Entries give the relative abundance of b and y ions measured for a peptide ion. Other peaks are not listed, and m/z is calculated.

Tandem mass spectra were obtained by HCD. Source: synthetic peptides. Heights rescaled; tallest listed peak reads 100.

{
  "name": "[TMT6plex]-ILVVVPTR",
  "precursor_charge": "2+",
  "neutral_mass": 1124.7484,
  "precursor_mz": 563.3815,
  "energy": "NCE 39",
  "mz": [175.1190, 276.1666, 343.2543, 373.2194, 456.3383, 472.2878, 555.4067, 571.3562, 654.4752, 670.4246, 753.5436, 783.5087, 951.6440],
  "I": [100, 3, 86, 32, 55, 14, 79, 27, 87, 29, 50, 65, 6],
  "annotation": ["y1", "y2", "b1", "y3", "b2", "y4", "b3", "y5", "b4", "y6", "b5", "y7", "b7"]
}

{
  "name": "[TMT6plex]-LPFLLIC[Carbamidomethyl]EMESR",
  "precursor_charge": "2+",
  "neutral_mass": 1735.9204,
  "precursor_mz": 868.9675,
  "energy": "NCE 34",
  "mz": [175.1190, 262.1510, 343.2543, 522.2341, 587.3754, 700.4595, 811.3073, 813.5436, 924.3914, 926.6276, 1037.4755, 1150.5594, 1394.6807],
  "I": [11, 23, 100, 10, 8, 9, 7, 15, 8, 9, 6, 7, 76],
  "annotation": ["y1", "y2", "b1", "y4", "b3", "b4", "y6", "b5", "y7", "b6", "y8", "y9", "y11"]
}

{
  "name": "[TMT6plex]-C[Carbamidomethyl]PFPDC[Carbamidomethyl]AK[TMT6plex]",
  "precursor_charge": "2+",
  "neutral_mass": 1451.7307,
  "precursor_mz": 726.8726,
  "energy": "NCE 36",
  "mz": [376.2757, 390.2009, 410.2152, 447.3128, 483.7495, 487.2536, 532.2758, 607.3435, 634.3220, 722.3704, 819.4232, 846.4017, 966.4916, 1006.4324, 1063.5444, 1077.4695],
  "I": [22, 100, 16, 10, 4, 8, 4, 56, 31, 8, 86, 23, 12, 4, 81, 3],
  "annotation": ["y1", "b1", "y5++", "y2", "y6++", "b2", "y7++", "y3", "b3", "y4", "y5", "b5", "y6", "b6", "y7", "b7"]
}

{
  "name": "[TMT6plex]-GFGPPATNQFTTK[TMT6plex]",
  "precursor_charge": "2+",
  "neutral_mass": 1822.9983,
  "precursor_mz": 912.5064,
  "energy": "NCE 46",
  "mz": [287.1917, 376.2757, 434.2601, 477.3234, 491.2816, 578.3711, 588.3343, 685.3871, 725.4395, 756.4242, 853.4981, 857.4719, 967.5410, 971.5148, 1068.5887, 1099.5734],
  "I": [92, 33, 63, 21, 100, 16, 24, 2, 9, 11, 2, 4, 2, 5, 1, 2],
  "annotation": ["b1", "y1", "b2", "y2", "b3", "y3", "b4", "b5", "y4", "b6", "y5", "b7", "y6", "b8", "y7", "b9"]
}

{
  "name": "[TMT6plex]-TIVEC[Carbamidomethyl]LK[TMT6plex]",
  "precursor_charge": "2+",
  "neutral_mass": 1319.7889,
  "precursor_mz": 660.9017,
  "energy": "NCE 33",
  "mz": [331.2179, 376.2757, 444.3019, 489.3598, 543.3704, 649.3904, 672.4130, 778.4330, 832.4436, 877.5015, 945.5276, 990.5855],
  "I": [86, 100, 81, 41, 65, 85, 67, 69, 41, 72, 30, 46],
  "annotation": ["b1", "y1", "b2", "y2", "b3", "y3", "b4", "y4", "b5", "y5", "b6", "y6"]
}

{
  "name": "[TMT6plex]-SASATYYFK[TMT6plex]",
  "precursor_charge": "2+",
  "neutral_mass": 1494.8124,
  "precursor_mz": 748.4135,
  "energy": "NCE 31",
  "mz": [317.2022, 376.2757, 388.2393, 475.2714, 523.3442, 546.3085, 647.3562, 686.4075, 810.4195, 849.4708, 950.5185, 973.4828, 1021.5556, 1108.5876, 1120.5513, 1179.6248],
  "I": [56, 100, 66, 60, 88, 63, 76, 84, 86, 74, 75, 84, 41, 65, 44, 56],
  "annotation": ["b1", "y1", "b2", "b3", "y2", "b4", "b5", "y3", "b6", "y4", "y5", "b7", "y6", "y7", "b8", "y8"]
}

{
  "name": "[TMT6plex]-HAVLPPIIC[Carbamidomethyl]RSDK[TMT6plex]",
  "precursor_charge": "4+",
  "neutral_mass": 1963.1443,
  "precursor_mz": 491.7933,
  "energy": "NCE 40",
  "mz": [184.1182, 219.6367, 269.1710, 325.7130, 367.2291, 367.7216, 376.2757, 406.5673, 438.2662, 438.9182, 447.7369, 491.3027, 504.2789, 537.3347, 560.8209, 578.3347, 609.3473, 650.4187, 657.8737, 714.4157, 737.4317, 894.4665, 1007.5505, 1120.6346, 1217.6874],
  "I": [6, 10, 7, 1, 54, 2, 30, 5, 100, 3, 5, 12, 25, 79, 19, 11, 95, 21, 47, 2, 1, 2, 2, 1, 3],
  "annotation": ["b1++", "b2++", "b3++", "b4++", "b1", "y4++", "y1", "y8+++", "b2", "y9+++", "y5++", "y2", "y6++", "b3", "y7++", "y3", "y8++", "b4", "y9++", "y10++", "b11++", "y5", "y6", "y7", "y8"]
}

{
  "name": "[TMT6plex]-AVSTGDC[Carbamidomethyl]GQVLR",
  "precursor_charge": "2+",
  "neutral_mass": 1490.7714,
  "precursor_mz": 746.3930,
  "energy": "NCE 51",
  "mz": [175.1190, 288.2030, 301.2073, 387.2714, 400.2757, 487.3078, 515.3300, 572.3515, 588.3555, 645.3769, 732.3821, 760.4039, 920.4345, 977.4559, 1092.5103],
  "I": [84, 10, 100, 6, 47, 31, 3, 5, 15, 12, 17, 39, 5, 5, 2],
  "annotation": ["y1", "y2", "b1", "y3", "b2", "b3", "y4", "y5", "b4", "b5", "y6", "b6", "b7", "b8", "y10"]
}

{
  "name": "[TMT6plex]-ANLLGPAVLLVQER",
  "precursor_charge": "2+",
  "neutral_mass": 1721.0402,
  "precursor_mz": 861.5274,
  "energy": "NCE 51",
  "mz": [175.1190, 301.2073, 304.1616, 415.2502, 432.2201, 528.3343, 531.2885, 641.4184, 644.3726, 698.4398, 757.4567, 795.4926, 856.5251, 866.5297, 965.5981, 1024.6150, 1081.6365, 1194.7205],
  "I": [30, 55, 6, 100, 5, 56, 6, 32, 4, 62, 4, 4, 2, 24, 6, 3, 4, 1],
  "annotation": ["y1", "b1", "y2", "b2", "y3", "b3", "y4", "b4", "y5", "b5", "y6", "b6", "y7", "b7", "b8", "y9", "y10", "y11"]
}

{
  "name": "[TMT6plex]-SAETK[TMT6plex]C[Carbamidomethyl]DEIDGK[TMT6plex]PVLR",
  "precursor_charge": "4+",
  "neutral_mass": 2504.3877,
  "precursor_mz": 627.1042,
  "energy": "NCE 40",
  "mz": [175.1190, 288.2030, 317.2022, 388.2393, 421.2947, 449.8054, 484.3242, 488.2974, 507.3189, 517.2819, 563.8609, 568.3127, 618.3297, 625.8262, 674.6975, 685.8957, 690.3475, 707.0485, 730.4048, 740.0713, 746.8895, 765.9110, 777.7659, 804.4030, 898.6036, 1013.6305, 1060.0691, 1255.7572],
  "I": [69, 9, 15, 9, 3, 100, 24, 13, 3, 17, 9, 5, 10, 40, 15, 2, 23, 4, 4, 5, 3, 3, 17, 27, 16, 8, 3, 4],
  "annotation": ["y1", "y2", "b1", "b2", "y5++", "y6++", "y4", "b5++", "y7++", "b3", "y8++", "b6++", "b4", "b7++", "b12+++", "y10++", "b8++", "b13+++", "y15+++", "b14+++", "b9++", "y11++", "b15+++", "b10++", "y6", "y7", "b13++", "y9"]
}

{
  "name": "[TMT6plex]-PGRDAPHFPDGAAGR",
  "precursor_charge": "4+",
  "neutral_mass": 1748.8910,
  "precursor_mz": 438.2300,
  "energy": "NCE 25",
  "mz": [175.1190, 232.1404, 303.1775, 320.8453, 322.1616, 328.1899, 363.7084, 369.8681, 374.2146, 395.6957, 412.2348, 440.5613, 459.5685, 480.7643, 483.2475, 546.2631, 554.2985, 643.3158, 790.3842, 960.5213],
  "I": [2, 1, 4, 18, 55, 2, 3, 9, 2, 8, 11, 8, 2, 100, 1, 18, 35, 40, 1, 1],
  "annotation": ["y1", "y2", "y3", "b7+++", "y7++", "b4++", "b5++", "b8+++", "y4", "y8++", "b6++", "b10+++", "b11+++", "b7++", "b12+++", "y6", "b8++", "y7", "y8", "b7"]
}

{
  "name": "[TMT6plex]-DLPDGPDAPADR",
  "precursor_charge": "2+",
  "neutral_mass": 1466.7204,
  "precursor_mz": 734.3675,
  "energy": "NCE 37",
  "mz": [175.1190, 290.1459, 345.1971, 458.2812, 505.7305, 529.2729, 555.3340, 644.2998, 670.3609, 727.3824, 741.3526, 798.3741, 913.4010, 939.4621, 1010.4537, 1123.5378, 1293.6160],
  "I": [44, 2, 74, 38, 1, 100, 3, 3, 53, 10, 3, 73, 5, 34, 31, 14, 5],
  "annotation": ["y1", "y2", "b1", "b2", "y10++", "y5", "b3", "y6", "b4", "b5", "y7", "y8", "y9", "b7", "y10", "y11", "b11"]
}